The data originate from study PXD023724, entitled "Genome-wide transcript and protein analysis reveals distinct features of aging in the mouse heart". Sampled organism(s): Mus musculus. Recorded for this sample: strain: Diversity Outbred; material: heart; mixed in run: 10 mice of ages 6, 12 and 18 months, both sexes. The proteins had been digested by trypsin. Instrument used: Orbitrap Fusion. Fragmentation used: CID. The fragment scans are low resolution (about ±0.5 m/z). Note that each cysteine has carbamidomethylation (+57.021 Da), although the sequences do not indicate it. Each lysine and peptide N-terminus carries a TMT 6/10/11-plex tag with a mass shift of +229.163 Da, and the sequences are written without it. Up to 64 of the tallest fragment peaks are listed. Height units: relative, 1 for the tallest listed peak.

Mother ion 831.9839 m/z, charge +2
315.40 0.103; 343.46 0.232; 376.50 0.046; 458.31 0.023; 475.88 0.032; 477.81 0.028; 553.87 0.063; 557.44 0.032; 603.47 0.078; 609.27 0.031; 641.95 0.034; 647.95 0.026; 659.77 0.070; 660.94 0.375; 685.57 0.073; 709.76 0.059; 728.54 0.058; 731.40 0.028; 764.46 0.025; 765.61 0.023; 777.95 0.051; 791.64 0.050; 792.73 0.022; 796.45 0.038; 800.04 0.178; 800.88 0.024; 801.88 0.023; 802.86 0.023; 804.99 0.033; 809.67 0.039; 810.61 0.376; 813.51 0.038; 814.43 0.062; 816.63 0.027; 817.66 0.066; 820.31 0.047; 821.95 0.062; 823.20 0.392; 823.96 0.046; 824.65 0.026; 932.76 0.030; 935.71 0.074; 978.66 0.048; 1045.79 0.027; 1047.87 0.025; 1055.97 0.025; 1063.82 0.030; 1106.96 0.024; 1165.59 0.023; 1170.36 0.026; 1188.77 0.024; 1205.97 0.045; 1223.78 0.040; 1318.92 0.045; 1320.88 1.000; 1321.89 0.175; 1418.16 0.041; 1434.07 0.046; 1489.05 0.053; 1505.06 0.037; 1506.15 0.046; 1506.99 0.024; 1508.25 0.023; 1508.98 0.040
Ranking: {"LPCQLHQVIVAR": "99%"}
Formula: C71[13C]4H128N21[15N]O18S
Monoisotopic mass: 1661.9602 Da
Bond coverage: 9 of 11
From protein: Calpain-2 catalytic subunit (Capn2, O08529)
Organism: Mus musculus
Observed mass: 1661.953 Da
Order taken from the database: L5-H6, V10-A11
Fragment annotation:
m/z 458.31: y4
m/z 557.44: y5
m/z 685.57: y6
m/z 935.71: y8
m/z 1063.82: y9
m/z 1223.78: y10
m/z 1320.88: y11
m/z 660.94: y11(2+)
m/z 728.54: b4
m/z 978.66: b6
m/z 1318.92: b9
m/z 1489.05: b11
m/z 1045.79: y9-H2O
m/z 824.65: b5-NH3
m/z 1188.77: b8-NH3
m/z 315.40: a1
m/z 343.46: b1 or y6(2+)
m/z 823.20: precursor-H2O(2+)
m/z 1321.89: y11 iso1